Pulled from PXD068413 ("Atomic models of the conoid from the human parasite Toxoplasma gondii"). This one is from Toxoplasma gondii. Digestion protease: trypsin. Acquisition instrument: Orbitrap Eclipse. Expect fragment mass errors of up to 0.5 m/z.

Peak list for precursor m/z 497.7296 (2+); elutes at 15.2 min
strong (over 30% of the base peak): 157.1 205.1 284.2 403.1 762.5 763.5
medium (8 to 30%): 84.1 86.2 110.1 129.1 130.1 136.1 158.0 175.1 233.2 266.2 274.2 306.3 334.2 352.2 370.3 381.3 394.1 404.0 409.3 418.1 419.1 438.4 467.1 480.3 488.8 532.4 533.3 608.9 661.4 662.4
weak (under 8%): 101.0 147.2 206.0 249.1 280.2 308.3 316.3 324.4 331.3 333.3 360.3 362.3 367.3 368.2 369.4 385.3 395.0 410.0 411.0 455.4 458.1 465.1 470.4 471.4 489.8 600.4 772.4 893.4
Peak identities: 175.1 -> y1+, 274.2 -> y2+, 403.1 -> y3+, 532.4 -> y4+, 661.4 -> y5+, 331.3 -> y5++, 762.5 -> y6+, 893.4 -> y7+, 233.2 -> b2+, 334.2 -> b3+, 157.1 -> y1-H2O+, 385.3 -> y3-H2O+, 316.3 -> b3-H2O+, 205.1 -> a2+, 306.3 -> a3+, 488.8 -> precursor-H2O++, 404.0 -> y3+ M+1, 533.3 -> y4+ M+1, 662.4 -> y5+ M+1, 763.5 -> y6+ M+1
Suggested sequence: TMTEEEVR
Confidence in the match: high
Competing matches: none
Modified residues: none | Mass error: +0.9 ppm | Cleavages seen: 7 of 7 | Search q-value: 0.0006 | Protein: RNA recognition motif-containing protein (TGRH88_020920, A0A7J6KFS7) | Precursor neutral mass: 993.445 Da | Order taken from the database: none